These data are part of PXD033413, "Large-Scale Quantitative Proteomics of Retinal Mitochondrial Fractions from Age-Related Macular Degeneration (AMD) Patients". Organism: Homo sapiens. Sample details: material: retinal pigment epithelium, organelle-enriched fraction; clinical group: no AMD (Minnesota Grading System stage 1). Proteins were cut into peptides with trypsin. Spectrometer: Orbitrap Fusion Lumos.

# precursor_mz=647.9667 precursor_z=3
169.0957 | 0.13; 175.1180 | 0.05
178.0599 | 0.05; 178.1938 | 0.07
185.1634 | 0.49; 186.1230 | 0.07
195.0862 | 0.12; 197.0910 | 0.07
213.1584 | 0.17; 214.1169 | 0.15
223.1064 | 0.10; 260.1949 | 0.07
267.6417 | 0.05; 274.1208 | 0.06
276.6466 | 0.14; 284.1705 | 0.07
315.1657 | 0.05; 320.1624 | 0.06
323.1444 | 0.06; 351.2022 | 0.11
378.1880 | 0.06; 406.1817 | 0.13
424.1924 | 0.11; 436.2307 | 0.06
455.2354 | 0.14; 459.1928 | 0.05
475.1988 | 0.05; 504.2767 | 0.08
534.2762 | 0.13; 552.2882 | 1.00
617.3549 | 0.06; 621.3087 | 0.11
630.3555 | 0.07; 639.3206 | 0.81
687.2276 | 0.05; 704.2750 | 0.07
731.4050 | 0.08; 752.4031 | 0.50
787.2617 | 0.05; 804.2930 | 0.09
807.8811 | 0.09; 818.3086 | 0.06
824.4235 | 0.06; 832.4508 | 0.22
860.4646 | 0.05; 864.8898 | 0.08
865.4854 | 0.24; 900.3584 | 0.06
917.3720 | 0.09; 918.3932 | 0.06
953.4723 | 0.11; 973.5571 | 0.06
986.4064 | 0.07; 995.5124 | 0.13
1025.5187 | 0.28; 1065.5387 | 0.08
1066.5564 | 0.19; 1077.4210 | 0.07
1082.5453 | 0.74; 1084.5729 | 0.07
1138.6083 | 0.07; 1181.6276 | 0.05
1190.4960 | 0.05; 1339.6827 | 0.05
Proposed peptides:
1) VNN[+0.9840]GGC[+57.0215]SNLC[+57.0215]LLSPGGGHK	0.75
2) VNNGGC[+57.0215]SN[+0.9840]LC[+57.0215]LLSPGGGHK	0.10
3) something unlisted	0.15
These differ only in where the modification sits.
Species: Homo sapiens | Measured neutral mass: 1940.878 Da
Peaks accounted for, taking the likeliest candidate:
169.0957 | 0.13 ?; 175.1180 | 0.05 ?
178.0599 | 0.05 ?; 178.1938 | 0.07 ?
185.1634 | 0.49 ?; 186.1230 | 0.07 a2
195.0862 | 0.12 int. GH; 197.0910 | 0.07 b2-NH3
213.1584 | 0.17 ?; 214.1169 | 0.15 b2
223.1064 | 0.10 ?; 260.1949 | 0.07 ?
267.6417 | 0.05 ?; 274.1208 | 0.06 int. LC[+57.0215]
276.6466 | 0.14 y6^2; 284.1705 | 0.07 y2
315.1657 | 0.05 int. SNL; 320.1624 | 0.06 y7^2
323.1444 | 0.06 ?; 351.2022 | 0.11 ?
378.1880 | 0.06 ?; 406.1817 | 0.13 int. PGGGH
424.1924 | 0.11 ?; 436.2307 | 0.06 ?
455.2354 | 0.14 y5; 459.1928 | 0.05 ?
475.1988 | 0.05 int. C[+57.0215]SNL; 504.2767 | 0.08 ?
534.2762 | 0.13 ?; 552.2882 | 1.00 y6
617.3549 | 0.06 ?; 621.3087 | 0.11 y7-H2O
630.3555 | 0.07 ?; 639.3206 | 0.81 y7
687.2276 | 0.05 ?; 704.2750 | 0.07 ?
731.4050 | 0.08 ?; 752.4031 | 0.50 y8
787.2617 | 0.05 b8-NH3; 804.2930 | 0.09 b8
807.8811 | 0.09 ?; 818.3086 | 0.06 ?
824.4235 | 0.06 ?; 832.4508 | 0.22 ?
860.4646 | 0.05 ?; 864.8898 | 0.08 y17^2
865.4854 | 0.24 y9; 900.3584 | 0.06 b9-NH3
917.3720 | 0.09 b9; 918.3932 | 0.06 ?
953.4723 | 0.11 ?; 973.5571 | 0.06 ?
986.4064 | 0.07 ?; 995.5124 | 0.13 ?
1025.5187 | 0.28 y10; 1065.5387 | 0.08 ?
1066.5564 | 0.19 ?; 1077.4210 | 0.07 b10
1082.5453 | 0.74 ?; 1084.5729 | 0.07 ?
1138.6083 | 0.07 y11; 1181.6276 | 0.05 ?
1190.4960 | 0.05 b11; 1339.6827 | 0.05 y13